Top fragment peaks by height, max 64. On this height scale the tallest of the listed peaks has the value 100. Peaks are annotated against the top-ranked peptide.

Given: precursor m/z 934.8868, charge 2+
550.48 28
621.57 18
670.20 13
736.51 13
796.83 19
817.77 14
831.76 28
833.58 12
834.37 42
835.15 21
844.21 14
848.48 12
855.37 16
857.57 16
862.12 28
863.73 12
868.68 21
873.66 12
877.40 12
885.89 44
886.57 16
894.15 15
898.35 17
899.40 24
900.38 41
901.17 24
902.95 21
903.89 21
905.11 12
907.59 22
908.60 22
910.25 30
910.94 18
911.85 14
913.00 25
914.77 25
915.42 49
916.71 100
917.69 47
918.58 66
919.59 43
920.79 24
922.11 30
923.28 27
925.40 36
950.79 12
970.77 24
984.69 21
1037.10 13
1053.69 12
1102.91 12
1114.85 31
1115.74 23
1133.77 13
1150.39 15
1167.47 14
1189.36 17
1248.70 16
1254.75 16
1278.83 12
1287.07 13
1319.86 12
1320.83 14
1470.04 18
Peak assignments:
| m/z | ion |
|---|---|
| 550.48 | y4 |
| 621.57 | y5 +A |
| 899.40 | y7 +YD |
| 1278.83 | y10 +YTD |
| 855.37 | b7 |
| 970.77 | b8 +D |
| 1133.77 | b9 +Y |
| 1248.70 | b10 +D |
| 1319.86 | b11 +A |
| 736.51 | y6 or b6-H2O |
| 925.40 | parent-H2O²⁺ |
Peptide call: FEQGEYTDYDAPYDR (confidence 90%)
Molecular formula: C83H109N19O31
Monoisotopic mass: 1867.7537 Da
Intensity explained: 14%
Observed mass: 1867.759 Da

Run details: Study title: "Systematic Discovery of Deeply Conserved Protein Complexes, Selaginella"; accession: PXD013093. Sampled organism(s): Selaginella moellendorffii. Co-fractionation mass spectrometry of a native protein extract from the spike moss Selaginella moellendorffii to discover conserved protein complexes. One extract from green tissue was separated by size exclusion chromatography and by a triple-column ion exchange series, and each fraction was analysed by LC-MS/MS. The sample: run type: fraction series; material: green tissue; extract: native protein extract, size exclusion chromatography; fraction: SEC fraction 04. Cleavage enzyme: trypsin. The measurements were made on Orbitrap Fusion Lumos. Fragment masses are of low resolution, good to about 0.5 m/z.